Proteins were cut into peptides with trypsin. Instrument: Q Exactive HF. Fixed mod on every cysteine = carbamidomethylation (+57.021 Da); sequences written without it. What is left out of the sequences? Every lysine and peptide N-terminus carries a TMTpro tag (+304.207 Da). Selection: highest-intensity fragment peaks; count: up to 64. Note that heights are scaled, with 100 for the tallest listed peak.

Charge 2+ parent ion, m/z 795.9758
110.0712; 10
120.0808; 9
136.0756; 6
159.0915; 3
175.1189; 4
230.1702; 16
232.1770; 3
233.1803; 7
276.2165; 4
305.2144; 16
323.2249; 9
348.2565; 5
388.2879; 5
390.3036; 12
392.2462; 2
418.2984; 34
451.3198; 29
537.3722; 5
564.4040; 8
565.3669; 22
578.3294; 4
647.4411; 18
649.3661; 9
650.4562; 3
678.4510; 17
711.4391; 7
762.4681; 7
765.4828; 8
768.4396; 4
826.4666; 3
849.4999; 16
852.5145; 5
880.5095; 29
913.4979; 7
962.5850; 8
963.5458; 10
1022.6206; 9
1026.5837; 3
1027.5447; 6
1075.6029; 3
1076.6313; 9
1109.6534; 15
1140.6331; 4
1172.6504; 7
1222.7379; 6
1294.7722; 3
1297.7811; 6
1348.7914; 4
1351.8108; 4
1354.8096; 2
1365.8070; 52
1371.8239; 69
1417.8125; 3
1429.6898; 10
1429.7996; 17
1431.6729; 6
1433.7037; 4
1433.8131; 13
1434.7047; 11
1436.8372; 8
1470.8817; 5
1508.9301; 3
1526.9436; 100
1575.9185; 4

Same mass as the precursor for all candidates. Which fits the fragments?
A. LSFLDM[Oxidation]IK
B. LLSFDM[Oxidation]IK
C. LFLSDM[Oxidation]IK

Candidate C: LFLSDM[Oxidation]IK. Matching b and y ions: 9 for A, 9 for B and 13 for C.

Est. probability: 0.99
Ions assigned: 418.2984 is b1 | 880.5095 is b5 | 451.3198 is y1 | 565.3669 is b2 | 647.4411 is y3-CH4SO | 678.4510 is b3 | 305.2144 is intact tag | 849.4999 is y5-CH4SO | 1109.6534 is y7-CH4SO | 390.3036 is a1 | 963.5458 is b6-CH4SO | 1076.6313 is b7-CH4SO | 120.0808 is immonium F | 564.4040 is y2 | 962.5850 is y6-CH4SO | 765.4828 is b4 | 762.4681 is y4-CH4SO | 913.4979 is y5 | 711.4391 is y3 | 1027.5447 is b6 | 537.3722 is a2 | 852.5145 is a5 | 1140.6331 is b7 | 578.3294 is y7-H2O²⁺ | 650.4562 is a3 | 1026.5837 is y6 | 826.4666 is y4